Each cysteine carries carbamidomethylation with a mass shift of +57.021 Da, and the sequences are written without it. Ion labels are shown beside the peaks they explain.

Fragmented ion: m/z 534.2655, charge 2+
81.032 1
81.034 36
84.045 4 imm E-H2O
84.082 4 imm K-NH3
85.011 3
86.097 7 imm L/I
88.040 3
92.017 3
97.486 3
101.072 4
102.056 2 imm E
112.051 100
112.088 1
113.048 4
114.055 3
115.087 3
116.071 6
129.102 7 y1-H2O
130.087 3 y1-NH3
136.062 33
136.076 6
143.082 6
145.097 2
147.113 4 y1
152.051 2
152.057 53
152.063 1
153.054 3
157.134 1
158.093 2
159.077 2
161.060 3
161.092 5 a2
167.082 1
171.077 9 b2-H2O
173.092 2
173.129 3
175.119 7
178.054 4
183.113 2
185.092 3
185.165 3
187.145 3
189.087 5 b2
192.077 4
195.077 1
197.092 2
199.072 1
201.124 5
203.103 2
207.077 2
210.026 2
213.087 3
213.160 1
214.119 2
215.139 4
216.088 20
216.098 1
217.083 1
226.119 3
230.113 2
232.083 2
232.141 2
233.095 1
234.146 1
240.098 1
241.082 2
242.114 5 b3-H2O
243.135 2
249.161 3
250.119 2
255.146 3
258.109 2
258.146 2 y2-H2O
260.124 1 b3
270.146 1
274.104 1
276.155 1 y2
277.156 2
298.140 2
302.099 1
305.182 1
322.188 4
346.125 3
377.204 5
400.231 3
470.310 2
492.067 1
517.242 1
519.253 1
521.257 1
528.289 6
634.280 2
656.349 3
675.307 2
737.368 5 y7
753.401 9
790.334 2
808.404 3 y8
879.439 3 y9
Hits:
#1 STAASSSSLEK | 70%
#2 something else | 30%
Observed mass: 1066.516 Da

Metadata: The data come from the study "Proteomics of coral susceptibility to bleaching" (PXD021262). The sample: organism: Montipora capitata; material: coral tissue and skeletal matrix. Cleaved with trypsin. Tandem mass spectra were obtained on Q Exactive by means of HCD fragmentation.